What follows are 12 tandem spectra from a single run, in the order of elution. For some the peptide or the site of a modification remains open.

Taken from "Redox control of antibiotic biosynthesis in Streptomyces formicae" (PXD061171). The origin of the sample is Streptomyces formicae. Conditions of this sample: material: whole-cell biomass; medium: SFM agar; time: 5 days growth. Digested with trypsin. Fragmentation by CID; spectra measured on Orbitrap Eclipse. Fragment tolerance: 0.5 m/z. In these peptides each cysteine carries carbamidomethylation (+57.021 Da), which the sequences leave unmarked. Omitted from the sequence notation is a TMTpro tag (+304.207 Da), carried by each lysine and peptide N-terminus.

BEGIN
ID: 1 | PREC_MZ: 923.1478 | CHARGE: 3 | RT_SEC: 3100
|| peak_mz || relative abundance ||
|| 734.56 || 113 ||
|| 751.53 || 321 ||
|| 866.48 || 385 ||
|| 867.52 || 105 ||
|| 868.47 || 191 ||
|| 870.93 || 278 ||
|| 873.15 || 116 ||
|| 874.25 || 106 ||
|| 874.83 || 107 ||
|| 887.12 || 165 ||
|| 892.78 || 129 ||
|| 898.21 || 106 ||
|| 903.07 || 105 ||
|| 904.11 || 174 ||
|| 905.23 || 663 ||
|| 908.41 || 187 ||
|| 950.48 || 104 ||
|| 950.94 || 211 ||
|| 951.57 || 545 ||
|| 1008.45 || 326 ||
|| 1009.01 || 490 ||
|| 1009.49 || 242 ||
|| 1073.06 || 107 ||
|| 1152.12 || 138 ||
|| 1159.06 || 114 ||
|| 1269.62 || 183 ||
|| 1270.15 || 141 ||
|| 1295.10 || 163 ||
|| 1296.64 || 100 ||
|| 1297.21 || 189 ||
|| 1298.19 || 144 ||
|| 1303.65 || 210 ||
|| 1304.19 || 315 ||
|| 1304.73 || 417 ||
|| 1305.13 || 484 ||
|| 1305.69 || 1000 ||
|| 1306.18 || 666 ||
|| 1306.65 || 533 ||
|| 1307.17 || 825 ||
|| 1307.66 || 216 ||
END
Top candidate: CTTSN(+0.98)PGRPAGTPALDDQATK (confidence 20%); or CTTSNPGRPAGTPALDDQATK at M+1 (confidence 10%)
Matched peaks for the leading candidate:
- y4, 751.53
- y5 +D, 866.48
- y14++, 873.15
- y16++ +PG, 950.48
- y20++, 1152.12
- b16++, 951.57
- b17++ +D, 1009.01
- b18++ +Q, 1073.06
- b20++ +AT, 1159.06
- y5 isotope, 867.52

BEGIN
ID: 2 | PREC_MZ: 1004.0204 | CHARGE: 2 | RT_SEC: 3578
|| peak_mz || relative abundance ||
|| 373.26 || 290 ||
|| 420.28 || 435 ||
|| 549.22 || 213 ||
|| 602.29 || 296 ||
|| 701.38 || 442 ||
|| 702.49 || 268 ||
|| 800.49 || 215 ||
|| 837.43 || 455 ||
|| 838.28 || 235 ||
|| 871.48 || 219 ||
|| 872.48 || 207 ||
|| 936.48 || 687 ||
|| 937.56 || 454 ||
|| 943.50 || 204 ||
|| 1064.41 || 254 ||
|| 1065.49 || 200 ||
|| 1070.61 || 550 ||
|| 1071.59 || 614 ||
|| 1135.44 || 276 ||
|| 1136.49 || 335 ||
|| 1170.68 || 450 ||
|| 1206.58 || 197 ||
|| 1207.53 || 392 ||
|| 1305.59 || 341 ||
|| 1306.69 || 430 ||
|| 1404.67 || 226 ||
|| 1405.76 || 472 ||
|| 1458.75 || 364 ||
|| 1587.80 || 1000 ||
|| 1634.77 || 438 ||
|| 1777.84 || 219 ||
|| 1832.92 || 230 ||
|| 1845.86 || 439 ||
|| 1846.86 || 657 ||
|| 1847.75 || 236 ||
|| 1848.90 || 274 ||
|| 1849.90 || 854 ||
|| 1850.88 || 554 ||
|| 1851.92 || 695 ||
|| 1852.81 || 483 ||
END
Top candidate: DECQVAGAAVVGGDVVR at M+1 (confidence 55%); or DECQ(+0.98)VAGAAVVGGDVVR (confidence 45%)
The 1 Da shift has two readings: isotope or deamidation.
Matched peaks for the leading candidate:
- y3 +VVR, 373.26
- y6 +GGD, 602.29
- y7 +V, 701.38
- y8 +V, 800.49
- y9 +A, 871.48
- y12 +AGA, 1070.61
- b1 +D, 420.28
- b2 +E, 549.22
- b4 +CQ, 837.43
- b5 +V, 936.48
- b7 +AG, 1064.41
- b8 +A, 1135.44
- b9 +A, 1206.58
- b10 +V, 1305.59
- b11 +V, 1404.67
- b4 isotope, 838.28
- b5 isotope, 937.56
- b7 isotope, 1065.49

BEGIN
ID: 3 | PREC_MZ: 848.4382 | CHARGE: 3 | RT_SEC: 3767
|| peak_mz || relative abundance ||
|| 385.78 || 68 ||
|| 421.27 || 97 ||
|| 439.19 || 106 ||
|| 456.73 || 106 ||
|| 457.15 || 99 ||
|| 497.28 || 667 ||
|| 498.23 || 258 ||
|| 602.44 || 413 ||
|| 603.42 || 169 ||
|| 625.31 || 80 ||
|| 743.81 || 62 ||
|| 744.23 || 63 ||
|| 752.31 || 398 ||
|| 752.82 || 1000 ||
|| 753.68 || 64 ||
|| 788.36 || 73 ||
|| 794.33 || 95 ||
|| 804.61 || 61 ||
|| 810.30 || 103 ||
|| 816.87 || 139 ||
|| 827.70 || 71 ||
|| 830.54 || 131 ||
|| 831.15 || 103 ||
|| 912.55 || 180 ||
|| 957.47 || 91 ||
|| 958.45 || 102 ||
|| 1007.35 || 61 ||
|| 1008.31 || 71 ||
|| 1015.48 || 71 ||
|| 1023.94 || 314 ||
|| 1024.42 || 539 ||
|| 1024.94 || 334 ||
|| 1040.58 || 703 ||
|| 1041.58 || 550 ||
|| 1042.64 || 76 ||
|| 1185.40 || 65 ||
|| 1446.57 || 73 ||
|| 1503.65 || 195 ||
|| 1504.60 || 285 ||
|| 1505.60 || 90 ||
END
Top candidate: TPVPAAAQPNN(+0.98)GYFGQQPPGAR (confidence 70%); or TPVPAAAQPN(+0.98)NGYFGQQPPGAR (confidence 10%)
Positional isomers that this scan does not fully resolve.
Matched peaks for the leading candidate:
- y5, 497.28
- y6 +Q, 625.31
- y8 +GQ, 810.30
- y9 +F, 957.47
- y14, 1503.65
- y14++, 752.82
- y15++ +Q, 816.87
- b3 +TPV, 602.44
- b5++ +PA, 385.78
- b6++ +A, 421.27
- b7 +A, 912.55
- b7++, 456.73
- b8 +Q, 1040.58
- b13++, 794.33
- b17++, 1024.42
- b21++, 1185.40
- y5 isotope, 498.23
- b3 isotope, 603.42
- b8 isotope, 1041.58

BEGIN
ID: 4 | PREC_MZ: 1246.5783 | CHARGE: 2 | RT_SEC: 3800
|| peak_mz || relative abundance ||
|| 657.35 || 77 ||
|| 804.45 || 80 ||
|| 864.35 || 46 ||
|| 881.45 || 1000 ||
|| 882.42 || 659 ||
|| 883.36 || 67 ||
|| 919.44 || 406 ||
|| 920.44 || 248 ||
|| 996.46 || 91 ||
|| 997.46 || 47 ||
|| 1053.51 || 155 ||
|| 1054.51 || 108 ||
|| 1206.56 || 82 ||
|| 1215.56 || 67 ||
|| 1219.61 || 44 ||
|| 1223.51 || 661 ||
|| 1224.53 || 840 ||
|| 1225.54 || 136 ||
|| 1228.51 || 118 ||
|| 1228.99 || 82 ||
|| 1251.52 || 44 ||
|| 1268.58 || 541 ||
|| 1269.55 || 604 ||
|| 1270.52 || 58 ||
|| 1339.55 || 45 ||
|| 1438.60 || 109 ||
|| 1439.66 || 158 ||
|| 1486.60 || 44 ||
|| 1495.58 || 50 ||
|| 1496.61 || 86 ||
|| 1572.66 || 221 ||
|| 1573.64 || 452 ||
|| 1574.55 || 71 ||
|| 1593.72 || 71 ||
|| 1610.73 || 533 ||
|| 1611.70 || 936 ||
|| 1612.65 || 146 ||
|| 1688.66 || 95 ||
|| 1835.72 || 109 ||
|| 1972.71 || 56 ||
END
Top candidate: NTHFDSFDGIGN(+0.98)GSNYSTPR at M+1 (confidence 50%)
Matched peaks:
- y8, 881.45
- y9 +N(+0.98), 996.46
- y10 +G, 1053.51
- y12 +GI, 1223.51
- y15 +SFD, 1572.66
- b3 +NTH, 657.35
- b4 +F, 804.45
- b5 +D, 919.44
- b8 +SFD, 1268.58
- b10 +GI, 1438.60
- b11 +G, 1495.58
- b12 +N(+0.98), 1610.73
- y8-NH3, 864.35
- y12-NH3, 1206.56
- b8-NH3, 1251.52
- b12-NH3, 1593.72
- y8 isotope, 882.42
- b5 isotope, 920.44
- y9 isotope, 997.46
- y10 isotope, 1054.51

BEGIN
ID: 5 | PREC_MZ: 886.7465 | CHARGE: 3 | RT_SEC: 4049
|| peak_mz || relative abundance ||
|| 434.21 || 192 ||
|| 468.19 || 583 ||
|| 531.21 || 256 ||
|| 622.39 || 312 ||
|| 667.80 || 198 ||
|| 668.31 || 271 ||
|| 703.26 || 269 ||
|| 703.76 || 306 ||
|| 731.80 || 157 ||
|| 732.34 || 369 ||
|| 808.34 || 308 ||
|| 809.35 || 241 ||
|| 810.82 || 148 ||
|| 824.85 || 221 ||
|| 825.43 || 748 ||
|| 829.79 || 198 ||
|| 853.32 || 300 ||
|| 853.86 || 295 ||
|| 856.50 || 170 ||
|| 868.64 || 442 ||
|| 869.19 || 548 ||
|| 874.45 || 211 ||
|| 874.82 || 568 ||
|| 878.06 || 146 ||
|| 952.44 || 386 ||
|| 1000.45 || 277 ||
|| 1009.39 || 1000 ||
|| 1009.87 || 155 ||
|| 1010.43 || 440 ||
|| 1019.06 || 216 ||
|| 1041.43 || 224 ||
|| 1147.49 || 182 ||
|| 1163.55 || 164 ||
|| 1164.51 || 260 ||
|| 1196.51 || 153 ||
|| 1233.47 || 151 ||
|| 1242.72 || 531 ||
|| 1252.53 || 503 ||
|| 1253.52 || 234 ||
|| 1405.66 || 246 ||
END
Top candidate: YPNSSFYNGAGWGGSGESTSTAR at M+1 (confidence 50%); or YPNSSFYN(+0.98)GAGWGGSGESTSTAR (confidence 40%)
The 1 Da shift has two readings: isotope or deamidation.
Matched peaks for the leading candidate:
- y4, 434.21
- y6 +ST, 622.39
- y8 +GE, 808.34
- y10 +GS, 952.44
- y11 +G, 1009.39
- y13 +GW, 1252.53
- y17++, 829.79
- b1 +Y, 468.19
- b6, 1000.45
- b7 +Y, 1163.55
- b9++ +NG, 667.80
- b10 +A, 1405.66
- b10++, 703.26
- b11++ +G, 732.34
- b12++ +W, 824.85
- b13++ +G, 853.86
- b20-H2O++ or b20-NH3++, 1147.49
- y13 isotope, 1253.52

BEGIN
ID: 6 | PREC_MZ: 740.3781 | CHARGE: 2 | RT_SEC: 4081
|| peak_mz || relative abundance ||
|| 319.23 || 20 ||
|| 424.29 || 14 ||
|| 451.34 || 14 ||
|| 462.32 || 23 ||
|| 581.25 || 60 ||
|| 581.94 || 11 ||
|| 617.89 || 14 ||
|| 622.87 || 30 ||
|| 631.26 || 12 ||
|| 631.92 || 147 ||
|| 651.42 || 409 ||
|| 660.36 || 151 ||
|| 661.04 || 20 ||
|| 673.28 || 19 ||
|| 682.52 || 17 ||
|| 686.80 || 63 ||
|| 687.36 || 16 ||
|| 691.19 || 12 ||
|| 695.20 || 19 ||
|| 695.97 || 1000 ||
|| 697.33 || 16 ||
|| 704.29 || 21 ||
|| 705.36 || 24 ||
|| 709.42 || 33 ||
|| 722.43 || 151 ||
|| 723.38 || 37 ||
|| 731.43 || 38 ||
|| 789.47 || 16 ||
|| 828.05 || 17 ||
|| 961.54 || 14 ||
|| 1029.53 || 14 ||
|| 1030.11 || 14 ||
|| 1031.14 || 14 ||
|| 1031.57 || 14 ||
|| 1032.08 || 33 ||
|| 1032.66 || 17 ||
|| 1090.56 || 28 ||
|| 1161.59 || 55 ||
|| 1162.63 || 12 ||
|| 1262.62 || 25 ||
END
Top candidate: LELEGDEATGAA (confidence 90%)
Elemental formula: C56[13C]7H103N13[15N]2O25
Matched peaks:
- y4, 319.23
- b3 +LEL, 660.36
- b4 +E, 789.47
- b6 +GD, 961.54
- b7 +E, 1090.56
- b8 +A, 1161.59
- b9 +T, 1262.62
- prec-H2O++, 731.43
- b8 isotope, 1162.63

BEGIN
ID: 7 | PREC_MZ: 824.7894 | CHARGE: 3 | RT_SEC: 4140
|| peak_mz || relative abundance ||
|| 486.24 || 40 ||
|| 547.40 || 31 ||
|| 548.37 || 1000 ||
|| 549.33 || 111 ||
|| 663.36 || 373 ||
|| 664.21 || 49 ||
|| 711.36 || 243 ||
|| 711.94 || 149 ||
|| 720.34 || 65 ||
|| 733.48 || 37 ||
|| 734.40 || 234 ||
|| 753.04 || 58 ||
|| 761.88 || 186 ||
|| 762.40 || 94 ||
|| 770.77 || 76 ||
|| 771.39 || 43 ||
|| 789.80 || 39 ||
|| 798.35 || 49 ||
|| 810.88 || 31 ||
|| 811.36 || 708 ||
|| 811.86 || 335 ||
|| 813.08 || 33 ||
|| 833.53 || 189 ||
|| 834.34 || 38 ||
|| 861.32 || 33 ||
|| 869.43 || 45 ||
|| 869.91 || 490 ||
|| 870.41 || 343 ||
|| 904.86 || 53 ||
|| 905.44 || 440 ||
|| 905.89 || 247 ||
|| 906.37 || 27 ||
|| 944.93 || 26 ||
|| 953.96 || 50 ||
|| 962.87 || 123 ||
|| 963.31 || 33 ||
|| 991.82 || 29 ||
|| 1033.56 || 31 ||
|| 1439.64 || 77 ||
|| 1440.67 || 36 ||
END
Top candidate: VVN(+0.98)ATTSTCTVTVVADPK (confidence 50%)
Matched peaks:
- y2 +PK, 548.37
- y3 +D, 663.36
- y4 +A, 734.40
- y5 +V, 833.53
- y7 +TV, 1033.56
- b11, 1439.64
- b11++, 720.34
- b12++ +T, 770.77
- b14++ +VV, 869.91
- b15++ +A, 905.44
- b16++ +D, 962.87
- b11-H2O++, 711.36
- b12-H2O++, 761.88
- b13-H2O++, 811.36
- b16-H2O++, 953.96
- y2 isotope, 549.33
- y3 isotope, 664.21
- y5 isotope, 834.34
- b11 isotope, 1440.67

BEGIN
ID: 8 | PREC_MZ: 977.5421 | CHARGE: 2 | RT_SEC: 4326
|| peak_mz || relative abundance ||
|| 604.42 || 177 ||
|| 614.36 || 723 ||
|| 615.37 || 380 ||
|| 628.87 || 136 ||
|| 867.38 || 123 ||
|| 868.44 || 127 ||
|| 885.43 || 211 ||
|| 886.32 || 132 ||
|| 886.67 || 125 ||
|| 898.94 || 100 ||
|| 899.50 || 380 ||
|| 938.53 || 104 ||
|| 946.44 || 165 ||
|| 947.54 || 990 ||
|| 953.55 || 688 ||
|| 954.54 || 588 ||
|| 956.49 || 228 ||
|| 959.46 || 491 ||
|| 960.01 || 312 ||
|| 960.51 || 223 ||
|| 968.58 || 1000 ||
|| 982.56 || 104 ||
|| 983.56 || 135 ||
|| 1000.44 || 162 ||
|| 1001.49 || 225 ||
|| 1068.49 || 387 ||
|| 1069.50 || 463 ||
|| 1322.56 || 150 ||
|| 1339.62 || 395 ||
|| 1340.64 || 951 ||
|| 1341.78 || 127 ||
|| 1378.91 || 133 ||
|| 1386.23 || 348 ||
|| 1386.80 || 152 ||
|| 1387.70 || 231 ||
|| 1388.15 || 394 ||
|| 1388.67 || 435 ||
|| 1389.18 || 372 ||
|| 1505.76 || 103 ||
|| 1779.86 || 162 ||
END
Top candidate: SLVYADDRDGLLGVR at M+1 (confidence 90%)
Elemental formula: C79[13C]7H142N22[15N]2O27
Matched peaks:
- y6, 614.36
- y8 +RD, 885.43
- y9 +D, 1000.44
- b3 +SLV, 604.42
- b6 +YAD, 953.55
- b7 +D, 1068.49
- b9 +RD, 1339.62
- y8-H2O, 867.38
- y8-NH3, 868.44
- y9-H2O, 982.56
- y9-NH3, 983.56
- b9-NH3, 1322.56
- y6 isotope, 615.37
- y8 isotope, 886.32

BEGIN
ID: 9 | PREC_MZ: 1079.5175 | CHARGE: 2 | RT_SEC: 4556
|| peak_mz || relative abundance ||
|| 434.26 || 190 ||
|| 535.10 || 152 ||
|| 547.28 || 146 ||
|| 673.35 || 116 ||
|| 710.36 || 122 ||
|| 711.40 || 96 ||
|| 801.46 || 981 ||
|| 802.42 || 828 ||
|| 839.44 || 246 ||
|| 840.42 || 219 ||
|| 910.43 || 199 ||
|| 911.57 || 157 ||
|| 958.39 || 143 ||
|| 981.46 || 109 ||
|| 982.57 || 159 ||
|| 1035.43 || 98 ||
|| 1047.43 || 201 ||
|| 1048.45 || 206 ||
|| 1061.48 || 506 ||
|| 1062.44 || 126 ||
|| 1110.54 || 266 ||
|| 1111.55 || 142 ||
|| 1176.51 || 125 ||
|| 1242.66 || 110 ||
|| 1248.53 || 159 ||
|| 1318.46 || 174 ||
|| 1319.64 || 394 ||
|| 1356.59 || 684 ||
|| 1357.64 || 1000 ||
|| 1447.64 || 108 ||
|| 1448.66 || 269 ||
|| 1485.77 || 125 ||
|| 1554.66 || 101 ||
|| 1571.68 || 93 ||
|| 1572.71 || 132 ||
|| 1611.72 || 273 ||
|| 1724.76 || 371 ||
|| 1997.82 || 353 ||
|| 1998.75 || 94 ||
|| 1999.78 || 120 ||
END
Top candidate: ELYEAAEMDGASPWQR at M+1 (confidence 99%)
Elemental formula: C88[13C]7H142N22[15N]2O31S
Matched peaks:
- y5, 673.35
- y7 +GA, 801.46
- y9 +MD, 1047.43
- y10 +E, 1176.51
- y12 +AA, 1318.46
- y13 +E, 1447.64
- b1 +E, 434.26
- b2 +L, 547.28
- b3 +Y, 710.36
- b4 +E, 839.44
- b5 +A, 910.43
- b6 +A, 981.46
- b7 +E, 1110.54
- b9 +MD, 1356.59
- b12 +GAS, 1571.68
- b7 isotope, 1111.55

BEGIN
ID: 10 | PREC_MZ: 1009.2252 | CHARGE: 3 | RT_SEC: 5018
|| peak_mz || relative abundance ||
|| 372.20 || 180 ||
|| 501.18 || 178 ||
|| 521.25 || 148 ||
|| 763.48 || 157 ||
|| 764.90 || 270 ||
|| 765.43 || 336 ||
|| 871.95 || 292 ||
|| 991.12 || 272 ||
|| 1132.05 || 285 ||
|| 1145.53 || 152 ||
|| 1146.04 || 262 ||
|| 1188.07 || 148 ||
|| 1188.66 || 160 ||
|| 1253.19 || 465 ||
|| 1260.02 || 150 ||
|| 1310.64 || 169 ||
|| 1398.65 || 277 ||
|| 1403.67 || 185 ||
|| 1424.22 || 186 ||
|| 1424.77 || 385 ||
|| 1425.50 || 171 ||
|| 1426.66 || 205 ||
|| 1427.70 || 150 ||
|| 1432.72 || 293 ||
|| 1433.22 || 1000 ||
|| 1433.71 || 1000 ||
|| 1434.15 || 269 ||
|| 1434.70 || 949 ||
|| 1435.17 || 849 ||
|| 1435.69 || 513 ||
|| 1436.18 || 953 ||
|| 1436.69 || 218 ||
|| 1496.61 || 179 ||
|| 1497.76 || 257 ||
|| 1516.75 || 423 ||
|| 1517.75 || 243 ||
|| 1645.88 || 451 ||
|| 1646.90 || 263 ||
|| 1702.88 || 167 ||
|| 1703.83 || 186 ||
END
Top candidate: TDELGFATGQGDRPLSVQLLNGK at M+1 (confidence 25%); or TDELGFATGQGDRPLSVQLLN(+0.98)GK (confidence 20%)
The 1 Da shift has two readings: isotope or deamidation.
Matched peaks for the leading candidate:
- y11++, 765.43
- y19++, 1132.05
- y20++ +L, 1188.66
- y21++ +E, 1253.19
- y22++ +D, 1310.64
- b2 +TD, 521.25
- b4 +EL, 763.48
- b12, 1496.61
- b19++, 1146.04

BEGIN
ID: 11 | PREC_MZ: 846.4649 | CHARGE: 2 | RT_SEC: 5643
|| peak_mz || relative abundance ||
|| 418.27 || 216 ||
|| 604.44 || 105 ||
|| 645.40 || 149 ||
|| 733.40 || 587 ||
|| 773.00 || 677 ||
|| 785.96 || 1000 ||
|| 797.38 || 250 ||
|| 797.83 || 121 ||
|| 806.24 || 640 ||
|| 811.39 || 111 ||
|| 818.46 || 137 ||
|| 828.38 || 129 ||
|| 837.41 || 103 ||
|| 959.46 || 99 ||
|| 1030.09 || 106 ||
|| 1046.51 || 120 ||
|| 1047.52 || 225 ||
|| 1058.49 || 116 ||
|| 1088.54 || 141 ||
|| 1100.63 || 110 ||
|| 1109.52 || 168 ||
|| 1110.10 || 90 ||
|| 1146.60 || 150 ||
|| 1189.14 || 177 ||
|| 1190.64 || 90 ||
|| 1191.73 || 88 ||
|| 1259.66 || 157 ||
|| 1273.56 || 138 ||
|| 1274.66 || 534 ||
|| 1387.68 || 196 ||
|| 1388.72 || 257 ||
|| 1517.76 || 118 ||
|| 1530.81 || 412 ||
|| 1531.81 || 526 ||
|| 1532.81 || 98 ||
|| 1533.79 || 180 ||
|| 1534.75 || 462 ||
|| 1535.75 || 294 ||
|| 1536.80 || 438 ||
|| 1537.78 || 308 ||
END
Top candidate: LGEELAEVIEER at M+1 (confidence 55%)
Matched peaks:
- y5, 645.40
- y11, 1273.56
- b1 +L, 418.27
- b3 +GE, 604.44
- b4 +E, 733.40
- b7 +LAE, 1046.51
- b10 +VIE, 1387.68
- a5, 818.46
- b5-H2O or y7-NH3, 828.38

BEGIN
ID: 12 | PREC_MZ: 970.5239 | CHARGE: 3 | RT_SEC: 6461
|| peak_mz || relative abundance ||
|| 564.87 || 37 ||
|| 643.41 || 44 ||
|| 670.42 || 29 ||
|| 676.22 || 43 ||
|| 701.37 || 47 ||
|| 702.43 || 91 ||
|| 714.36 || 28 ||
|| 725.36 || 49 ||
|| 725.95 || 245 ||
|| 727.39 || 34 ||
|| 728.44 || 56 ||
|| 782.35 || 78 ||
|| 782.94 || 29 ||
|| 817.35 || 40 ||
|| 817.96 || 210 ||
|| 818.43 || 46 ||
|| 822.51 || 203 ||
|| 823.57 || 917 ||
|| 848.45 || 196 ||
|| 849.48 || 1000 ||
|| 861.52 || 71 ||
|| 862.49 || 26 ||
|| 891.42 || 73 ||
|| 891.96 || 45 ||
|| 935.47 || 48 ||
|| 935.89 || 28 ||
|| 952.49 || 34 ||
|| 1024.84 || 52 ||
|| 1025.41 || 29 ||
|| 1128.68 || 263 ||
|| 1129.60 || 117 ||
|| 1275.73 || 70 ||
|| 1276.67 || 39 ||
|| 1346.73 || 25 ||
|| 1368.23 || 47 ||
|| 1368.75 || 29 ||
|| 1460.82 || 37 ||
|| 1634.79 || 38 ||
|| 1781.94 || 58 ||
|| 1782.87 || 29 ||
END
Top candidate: SDYPN(+0.98)QINNVLAFPGIFAGALQVR (confidence 30%); or SDYPNQINN(+0.98)VLAFPGIFAGALQVR (confidence 30%); or SDYPNQIN(+0.98)NVLAFPGIFAGALQVR (confidence 25%); or SDYPNQ(+0.98)INNVLAFPGIFAGALQVR (confidence 5%)
Positional isomers that this scan does not fully resolve.
Matched peaks for the leading candidate:
- y6, 643.41
- y7 +A, 714.36
- y8 +F, 861.52
- y11 +PGI, 1128.68
- y11++, 564.87
- y12 +F, 1275.73
- y13 +A, 1346.73
- b3 +SDY, 670.42
- b10++, 725.95
- b12 +LA, 1634.79
- b12++, 817.96
- b13 +F, 1781.94
- b13++, 891.42
- b23++, 1368.23
- y8 isotope, 862.49
- y11 isotope, 1129.60
- y12 isotope, 1276.67
- b13 isotope, 1782.87